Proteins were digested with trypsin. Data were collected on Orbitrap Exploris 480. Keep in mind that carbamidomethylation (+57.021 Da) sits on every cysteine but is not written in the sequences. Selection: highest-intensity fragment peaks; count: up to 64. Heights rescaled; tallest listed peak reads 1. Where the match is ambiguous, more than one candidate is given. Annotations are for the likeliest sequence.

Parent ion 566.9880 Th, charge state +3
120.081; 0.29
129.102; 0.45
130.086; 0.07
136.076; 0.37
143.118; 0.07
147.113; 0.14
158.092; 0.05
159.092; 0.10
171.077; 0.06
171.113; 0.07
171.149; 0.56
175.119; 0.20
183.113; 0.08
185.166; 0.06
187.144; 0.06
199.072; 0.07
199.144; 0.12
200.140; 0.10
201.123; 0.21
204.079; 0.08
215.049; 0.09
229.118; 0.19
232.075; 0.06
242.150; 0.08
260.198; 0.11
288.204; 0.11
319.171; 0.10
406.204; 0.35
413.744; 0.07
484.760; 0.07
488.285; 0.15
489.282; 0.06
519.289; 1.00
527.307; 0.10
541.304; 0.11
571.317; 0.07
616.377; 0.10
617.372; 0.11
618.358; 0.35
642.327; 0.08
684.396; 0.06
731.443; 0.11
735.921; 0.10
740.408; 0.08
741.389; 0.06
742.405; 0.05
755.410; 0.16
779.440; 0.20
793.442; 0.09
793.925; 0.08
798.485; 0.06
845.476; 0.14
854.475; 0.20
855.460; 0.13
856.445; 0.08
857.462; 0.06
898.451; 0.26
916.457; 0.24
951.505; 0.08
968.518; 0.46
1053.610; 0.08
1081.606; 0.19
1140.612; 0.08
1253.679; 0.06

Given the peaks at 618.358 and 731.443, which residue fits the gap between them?
Gap 113.085: leucine or isoleucine (L/I), residue mass 113.084.

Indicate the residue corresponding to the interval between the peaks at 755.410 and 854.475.
Here the gap is 99.065, a match for valine (V) with its residue mass of 99.068.

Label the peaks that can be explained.
y1 +R	175.12
y3 +SG	319.17
y4 +S	406.20
y5 +L	519.29
y6 +V	618.36
y7 +L	731.44
y8 +N	845.48
y14(2+)	735.92
y15(2+) +D	793.44
b2 +LD	229.12
b6	642.33
b7 +L	755.41
b8 +V	854.48
b9 +N	968.52
b9(2+)	484.76
b10 +L	1081.61
b10(2+)	541.30
y1-NH3	158.09
b9-NH3	951.51
a2	201.12
a10	1053.61

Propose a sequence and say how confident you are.
LDAARDLVNLVLSSGR
Estimated probability: 99%

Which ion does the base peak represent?
For m/z 519.289, the assignment is y5: the last 5 residues (LSSGR), charge 1+.

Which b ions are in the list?
b2, b6, b7, b8, b9 and b10.